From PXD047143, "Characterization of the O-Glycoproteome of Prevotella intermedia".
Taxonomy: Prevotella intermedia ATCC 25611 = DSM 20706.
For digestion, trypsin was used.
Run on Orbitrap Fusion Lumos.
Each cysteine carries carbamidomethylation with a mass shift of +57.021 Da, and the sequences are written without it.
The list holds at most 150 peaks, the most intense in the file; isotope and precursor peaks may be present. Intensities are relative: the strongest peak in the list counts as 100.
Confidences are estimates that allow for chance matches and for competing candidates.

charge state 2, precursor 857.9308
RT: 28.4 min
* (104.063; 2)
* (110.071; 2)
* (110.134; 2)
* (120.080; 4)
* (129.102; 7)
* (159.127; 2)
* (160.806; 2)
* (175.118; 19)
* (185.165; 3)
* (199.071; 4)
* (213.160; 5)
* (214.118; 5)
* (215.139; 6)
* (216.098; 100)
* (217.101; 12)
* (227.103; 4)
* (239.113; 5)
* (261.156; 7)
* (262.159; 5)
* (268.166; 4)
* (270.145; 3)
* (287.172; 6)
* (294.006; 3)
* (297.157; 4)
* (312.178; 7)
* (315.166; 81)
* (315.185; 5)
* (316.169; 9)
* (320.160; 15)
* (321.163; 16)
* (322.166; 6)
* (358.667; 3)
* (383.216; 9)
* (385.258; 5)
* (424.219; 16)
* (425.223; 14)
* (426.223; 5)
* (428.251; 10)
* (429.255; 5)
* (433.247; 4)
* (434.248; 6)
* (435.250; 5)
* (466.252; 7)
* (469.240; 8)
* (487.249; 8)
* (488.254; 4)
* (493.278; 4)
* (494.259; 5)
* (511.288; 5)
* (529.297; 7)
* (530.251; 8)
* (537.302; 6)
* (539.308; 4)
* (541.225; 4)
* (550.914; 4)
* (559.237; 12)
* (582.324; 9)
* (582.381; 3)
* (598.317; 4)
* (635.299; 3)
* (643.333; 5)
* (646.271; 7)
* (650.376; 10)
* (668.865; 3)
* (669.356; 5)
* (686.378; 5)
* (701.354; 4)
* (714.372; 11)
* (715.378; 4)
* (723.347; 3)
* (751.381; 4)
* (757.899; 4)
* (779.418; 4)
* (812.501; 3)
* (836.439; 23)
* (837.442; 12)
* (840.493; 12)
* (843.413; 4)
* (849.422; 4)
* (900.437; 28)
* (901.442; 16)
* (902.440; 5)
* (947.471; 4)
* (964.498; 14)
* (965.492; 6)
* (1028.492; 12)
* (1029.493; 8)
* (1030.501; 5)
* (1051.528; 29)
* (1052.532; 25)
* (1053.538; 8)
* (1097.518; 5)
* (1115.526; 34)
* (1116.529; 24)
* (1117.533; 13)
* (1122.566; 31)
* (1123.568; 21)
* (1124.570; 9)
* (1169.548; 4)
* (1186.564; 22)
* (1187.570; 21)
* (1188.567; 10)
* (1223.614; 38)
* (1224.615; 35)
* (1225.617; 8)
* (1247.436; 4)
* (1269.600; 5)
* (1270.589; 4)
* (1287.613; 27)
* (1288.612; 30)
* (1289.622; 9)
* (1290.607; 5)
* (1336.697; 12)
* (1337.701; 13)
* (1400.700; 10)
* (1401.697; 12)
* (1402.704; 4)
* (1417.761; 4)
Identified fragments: imm H at 110.071; y1 at 175.118; int VL-CO at 185.165; b2-NH3 at 199.071; int VL at 213.160; int NV at 214.118; int LT at 215.139; b2 at 216.098; b2+i at 217.101; a3 at 287.172; b3-H2O at 297.157; y2 at 312.178; b3 at 315.166; b3+i at 316.169; y3 at 383.216; b4 at 428.251; b4+i at 429.255; y4-CH4SO at 466.252; b5-H2O at 511.288; b5 at 529.297; y4 at 530.251; b6-H2O at 582.324; y12-H2O(2+) at 635.299; y5 at 643.333; y6-CH4SO at 650.376; b7-H2O at 669.356; y6 at 714.372; y6+i at 715.378; y7-CH4SO at 779.418; y8-CH4SO at 836.439; y8-CH4SO+i at 837.442; y7 at 843.413; precursor-NH3(2+) at 849.422; y8 at 900.437; y8+i at 901.442; y8+2i at 902.440; y9-CH4SO at 964.498; y9 at 1028.492; y9+i at 1029.493; y9+2i at 1030.501; y10-CH4SO at 1051.528; y10-CH4SO+i at 1052.532; y10-CH4SO+2i at 1053.538; y10-H2O at 1097.518; y10 at 1115.526; y10+i at 1116.529; y10+2i at 1117.533; y11-CH4SO at 1122.566; y11-CH4SO+i at 1123.568; y11-CH4SO+2i at 1124.570; y11 at 1186.564; y11+i at 1187.570; y11+2i at 1188.567; y12-CH4SO at 1223.614; y12-CH4SO+i at 1224.615; y12-CH4SO+2i at 1225.617; y12-H2O at 1269.600; y12 at 1287.613; y12+i at 1288.612; y12+2i at 1289.622; y13-CH4SO at 1336.697; y13-CH4SO+i at 1337.701; y13 at 1400.700; y13+i at 1401.697; y13+2i at 1402.704
Top hit: TNVLTASQGEAIM(ox)AHR [0.99]
Modified residues: oxidation on M13; Calculated mass: 1713.8468 Da; Explained intensity: 76%; Bond coverage: 14 of 15; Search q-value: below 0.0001; Residues whose order the peaks leave open: T1-N2